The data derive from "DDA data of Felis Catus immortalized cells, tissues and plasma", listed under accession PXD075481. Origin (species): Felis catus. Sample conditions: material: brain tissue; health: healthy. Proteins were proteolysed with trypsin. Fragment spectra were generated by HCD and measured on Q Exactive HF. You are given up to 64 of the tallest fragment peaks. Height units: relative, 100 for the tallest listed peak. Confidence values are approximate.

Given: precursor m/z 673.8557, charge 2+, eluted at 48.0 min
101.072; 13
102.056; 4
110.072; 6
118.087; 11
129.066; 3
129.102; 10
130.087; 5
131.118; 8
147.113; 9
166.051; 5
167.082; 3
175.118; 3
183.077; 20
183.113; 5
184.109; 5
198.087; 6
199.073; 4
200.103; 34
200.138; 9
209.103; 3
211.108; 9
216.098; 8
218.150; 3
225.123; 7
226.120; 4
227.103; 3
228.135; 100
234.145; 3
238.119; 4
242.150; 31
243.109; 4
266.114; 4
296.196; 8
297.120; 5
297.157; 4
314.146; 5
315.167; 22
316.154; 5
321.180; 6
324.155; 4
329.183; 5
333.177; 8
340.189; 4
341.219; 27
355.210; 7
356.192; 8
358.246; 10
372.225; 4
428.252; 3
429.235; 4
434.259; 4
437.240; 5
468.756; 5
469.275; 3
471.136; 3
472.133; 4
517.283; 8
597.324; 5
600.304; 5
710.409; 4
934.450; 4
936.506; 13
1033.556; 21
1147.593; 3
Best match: AQNPPELYLSSK (prob. 99%)
Formula: C60H95N15O20
Calculated monoisotopic mass: 1345.6878 Da
Error: +6.7 ppm
Explained intensity: 34%
Bonds covered: 9 of 11
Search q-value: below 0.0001
Protein: BAG family molecular chaperone regulator 5 (BAG5, A0ABI7XE25)
Protein positions: 333-344
Residues whose order the peaks leave open: A1-Q2, P5-E6
Fragment matches:
- Q immonium, 101.07
- E immonium, 102.06
- y1-H2O, 129.10
- y1-NH3, 130.09
- y1, 147.11
- b2-NH3, 183.08
- b2, 200.10
- y2, 234.15
- b3-NH3, 297.12
- b3, 314.15
- y3, 321.18
- PPE internal, 324.16
- PEL internal, 340.19
- y4, 434.26
- PPEL internal, 437.24
- y8(2+), 468.76
- y9(2+), 517.28
- y5, 597.32
- PPELY internal, 600.30
- y6, 710.41
- y8, 936.51
- y9, 1033.56
- y10, 1147.59